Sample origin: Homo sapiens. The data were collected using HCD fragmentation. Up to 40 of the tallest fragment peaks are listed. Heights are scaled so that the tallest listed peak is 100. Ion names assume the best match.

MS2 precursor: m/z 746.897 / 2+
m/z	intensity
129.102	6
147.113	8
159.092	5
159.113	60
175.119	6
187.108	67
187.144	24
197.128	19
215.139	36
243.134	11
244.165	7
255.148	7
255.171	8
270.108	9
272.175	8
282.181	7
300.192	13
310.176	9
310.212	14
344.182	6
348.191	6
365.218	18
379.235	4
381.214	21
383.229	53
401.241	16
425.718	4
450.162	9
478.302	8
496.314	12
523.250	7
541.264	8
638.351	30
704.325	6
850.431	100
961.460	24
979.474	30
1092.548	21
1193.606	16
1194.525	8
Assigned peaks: y1 +K = 147.11 | y2 +Y = 310.18 | y3 +A = 381.21 | y6 +GSI = 638.35 | y8 +PD = 850.43 | y8++ = 425.72 | y9 +E = 979.47 | y10 +I = 1092.55 | y11 +T = 1193.61 | b2 +SV = 187.11 | b3 +L = 300.19 | b4 +T = 401.24 | y1-H2O = 129.10 | y9-H2O = 961.46 | b3-H2O = 282.18 | b4-H2O = 383.23 | b5-H2O = 496.31 | a2 = 159.11 | LT-CO internal = 187.14 | LT-H2O internal = 197.13 | LT internal = 215.14 | IE internal = 243.13 | PDG internal = 270.11 | TIE internal = 344.18 | IAY internal = 348.19 | PDGSIA internal = 541.26
Proposed sequence: SVLTIEPDGSIAYK
Certainty: near certain, 99%
Chemical formula: C67H109N15O23 | Calculated monoisotopic mass: 1491.7821 Da | Intensity explained: 84% | Source protein: Growth/differentiation factor 9 (GDF9, O60383) | Protein positions: 428-441 | Taxon: Homo sapiens